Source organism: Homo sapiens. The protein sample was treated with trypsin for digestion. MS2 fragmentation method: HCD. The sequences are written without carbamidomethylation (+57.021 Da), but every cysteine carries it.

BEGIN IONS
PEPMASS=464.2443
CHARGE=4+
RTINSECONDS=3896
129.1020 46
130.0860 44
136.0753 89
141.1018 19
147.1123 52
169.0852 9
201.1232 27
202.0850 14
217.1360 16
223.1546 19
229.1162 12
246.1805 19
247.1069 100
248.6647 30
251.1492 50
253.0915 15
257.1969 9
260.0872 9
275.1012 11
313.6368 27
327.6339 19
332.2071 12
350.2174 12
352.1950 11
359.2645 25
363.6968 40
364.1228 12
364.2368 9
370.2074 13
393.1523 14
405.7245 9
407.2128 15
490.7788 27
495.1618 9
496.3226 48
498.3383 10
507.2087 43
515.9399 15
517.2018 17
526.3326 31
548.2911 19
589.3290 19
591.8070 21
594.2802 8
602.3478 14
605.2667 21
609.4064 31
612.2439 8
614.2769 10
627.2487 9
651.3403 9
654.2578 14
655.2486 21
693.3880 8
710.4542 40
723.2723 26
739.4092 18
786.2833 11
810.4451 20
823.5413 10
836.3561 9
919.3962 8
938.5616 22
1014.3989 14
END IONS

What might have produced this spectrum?
QYQDHMIN[Deamidated]LTIHLVK
P(correct): 99%

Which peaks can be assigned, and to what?
* 136.0753 = immonium Y
* 147.1123 = y1
* 251.1492 = IH internal
* 496.3226 = y4
* 129.1020 = y1-H2O
* 130.0860 = y1-NH3
* 507.2087 = b8-H2O²⁺
* 710.4542 = y6
* 609.4064 = y5
* 526.3326 = y9²⁺
* 248.6647 = y4²⁺
* 201.1232 = IN[Deamidated]-CO internal
* 359.2645 = y3
* 938.5616 = y8
* 655.2486 = b5-NH3
* 223.1546 = IH-CO internal
* 327.6339 = b5-H2O²⁺
* 246.1805 = y2
* 517.2018 = b4-H2O
* 253.0915 = DH internal
* 393.1523 = b6-H2O²⁺
* 1014.3989 = b8-NH3
* 654.2578 = b5-H2O
* 229.1162 = IN[Deamidated] internal
* 350.2174 = HLV internal
* 275.1012 = b2-NH3
* 352.1950 = TIH internal
* 786.2833 = b6-NH3
* 614.2769 = b10-H2O²⁺
* 823.5413 = y7